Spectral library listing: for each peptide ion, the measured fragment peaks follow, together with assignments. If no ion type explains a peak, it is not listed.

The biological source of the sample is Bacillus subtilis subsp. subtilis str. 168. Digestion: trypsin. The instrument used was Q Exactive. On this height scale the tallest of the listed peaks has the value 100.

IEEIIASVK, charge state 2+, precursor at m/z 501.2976
102.055 [7] (imm. E)
129.102 [26] (y1-H2O)
130.086 [9] (y1-NH3)
147.113 [24] (y1)
215.139 [100] (a2)
228.170 [5] (y2-H2O)
231.096 [4] (int(EE-CO))
243.134 [59] (b2)
246.181 [7] (y2)
259.092 [9] (int(EE))
272.161 [4] (int(IAS))
333.214 [16] (y3)
354.164 [3] (b3-H2O)
372.178 [21] (b3)
386.238 [3] (y4-H2O)
404.250 [34] (y4)
517.334 [29] (y5)
630.416 [12] (y6)
759.461 [45] (y7)
870.495 [3] (y8-H2O)
888.505 [33] (y8)
Confidence: 0.99